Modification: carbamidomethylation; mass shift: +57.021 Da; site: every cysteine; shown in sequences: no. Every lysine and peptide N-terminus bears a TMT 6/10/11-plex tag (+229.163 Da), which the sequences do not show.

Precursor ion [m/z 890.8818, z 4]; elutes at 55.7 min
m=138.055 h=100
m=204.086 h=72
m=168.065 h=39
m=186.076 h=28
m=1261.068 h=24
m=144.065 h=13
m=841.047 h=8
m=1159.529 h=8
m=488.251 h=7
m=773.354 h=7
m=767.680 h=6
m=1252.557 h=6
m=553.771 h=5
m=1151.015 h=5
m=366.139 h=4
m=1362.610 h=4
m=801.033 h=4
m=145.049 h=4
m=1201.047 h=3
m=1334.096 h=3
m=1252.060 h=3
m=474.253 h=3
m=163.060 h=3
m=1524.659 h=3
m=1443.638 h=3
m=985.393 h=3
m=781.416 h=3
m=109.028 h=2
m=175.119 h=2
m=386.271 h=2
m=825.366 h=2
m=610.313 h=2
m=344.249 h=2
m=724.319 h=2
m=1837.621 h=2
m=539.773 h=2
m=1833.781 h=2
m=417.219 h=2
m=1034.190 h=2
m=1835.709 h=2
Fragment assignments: 175.12 y1 +R, 417.22 y4 +GQG, 724.32 y6 +CF, 825.37 y7 +T, 985.39 y8 +C, 386.27 b1 +R, 781.42 b4 +HEE, 488.25 b6^2 +GH, 553.77 b7^2 +M, 610.31 b8^2 +L, 138.06 oxonium HexNAc fragment, 144.07 oxonium HexNAc fragment, 168.07 oxonium HexNAc-2H2O, 186.08 oxonium HexNAc-H2O, 204.09 oxonium HexNAc, 366.14 oxonium HexHexNAc, 773.35 Y0^3, 841.05 Y1^3, 1159.53 Y0^2, 1261.07 Y1^2, 1334.10 Y1+Fuc^2, 1362.61 Y2^2, 1443.64 Y3^2, 1524.66 Y4^2
Candidate: RHEEGHMLN[Glycan:HexNAc3Hex3Fuc1]CTCFGQGR at M+1
Chance of being right: 90%
Mods: an N-glycan of composition HexNAc3Hex3Fuc1 on N9 | Bonds covered: 10 of 16 | Protein: Fibronectin (Fn1, P11276) | Protein positions: 534-550

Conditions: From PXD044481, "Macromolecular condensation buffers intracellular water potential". Material from Mus musculus was analysed. Peptides were generated by digestion with trypsin. Recorded with HCD fragmentation (instrument: Q Exactive).